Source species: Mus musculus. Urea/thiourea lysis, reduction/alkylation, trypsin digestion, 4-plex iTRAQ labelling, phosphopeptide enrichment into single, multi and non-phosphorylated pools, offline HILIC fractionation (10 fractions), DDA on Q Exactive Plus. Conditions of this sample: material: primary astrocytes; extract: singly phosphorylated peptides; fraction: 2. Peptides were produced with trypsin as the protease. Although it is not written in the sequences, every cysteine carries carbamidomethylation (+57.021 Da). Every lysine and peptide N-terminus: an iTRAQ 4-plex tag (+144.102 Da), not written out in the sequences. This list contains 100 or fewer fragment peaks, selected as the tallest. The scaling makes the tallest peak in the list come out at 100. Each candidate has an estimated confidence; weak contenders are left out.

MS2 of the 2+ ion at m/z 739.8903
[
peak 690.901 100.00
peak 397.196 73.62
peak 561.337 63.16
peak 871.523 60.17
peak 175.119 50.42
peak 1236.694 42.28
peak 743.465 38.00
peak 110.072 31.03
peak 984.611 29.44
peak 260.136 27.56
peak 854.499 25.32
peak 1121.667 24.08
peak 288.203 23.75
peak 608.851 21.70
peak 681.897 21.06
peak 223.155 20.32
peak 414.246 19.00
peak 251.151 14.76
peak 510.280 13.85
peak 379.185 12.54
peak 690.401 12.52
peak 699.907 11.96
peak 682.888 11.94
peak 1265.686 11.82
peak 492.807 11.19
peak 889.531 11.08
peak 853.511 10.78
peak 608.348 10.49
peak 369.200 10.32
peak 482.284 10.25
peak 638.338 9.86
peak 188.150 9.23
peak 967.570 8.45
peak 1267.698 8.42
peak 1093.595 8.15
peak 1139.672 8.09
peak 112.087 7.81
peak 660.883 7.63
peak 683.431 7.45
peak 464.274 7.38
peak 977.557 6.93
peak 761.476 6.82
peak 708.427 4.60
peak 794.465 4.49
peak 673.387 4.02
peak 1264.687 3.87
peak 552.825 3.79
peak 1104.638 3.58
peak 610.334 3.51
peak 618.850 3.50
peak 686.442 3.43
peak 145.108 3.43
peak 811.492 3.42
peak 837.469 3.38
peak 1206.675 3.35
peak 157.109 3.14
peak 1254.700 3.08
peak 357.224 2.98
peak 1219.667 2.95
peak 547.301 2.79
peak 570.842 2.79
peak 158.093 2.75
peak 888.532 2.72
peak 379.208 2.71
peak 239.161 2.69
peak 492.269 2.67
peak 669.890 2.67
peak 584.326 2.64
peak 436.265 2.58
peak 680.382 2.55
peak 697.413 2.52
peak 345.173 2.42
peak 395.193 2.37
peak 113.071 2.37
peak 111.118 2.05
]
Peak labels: 175.119: y1 +R, 288.203: y2 +I, 260.136: b1 +D, 397.196: b2 +H, 510.280: b3 +I, 638.338: b4 +Q, 157.109: y1-18, 158.093: y1-17, 357.224: y3-98, 414.246: y4-98, 686.442: y5-98, 743.465: y6-98, 871.523: y7-98, 436.265: y7-98(2+), 984.611: y8-98, 492.807: y8-98(2+), 1121.667: y9-98, 561.337: y9-98(2+), 379.185: b2-18, 492.269: b3-18, 1093.595: b8-98, 547.301: b8-98(2+), 1206.675: b9-98, 369.200: a2, 482.284: a3, 690.901: parent-98(2+), 223.155: internal-HI-28, 251.151: internal-HI, 379.208: internal-HIQ, 110.072: imm H, 112.087: imm R-17, 145.108: intact tag
Best candidate: DHIQGKGS[Phospho]IR [99%]
Chemical formula: C54[13C]6H104N19[15N]2O20P
Precursor error: +1.0 ppm
Share of listed intensity explained: 67%
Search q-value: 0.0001
Precursor neutral mass: 1477.766 Da
Order taken from the database: G5-S8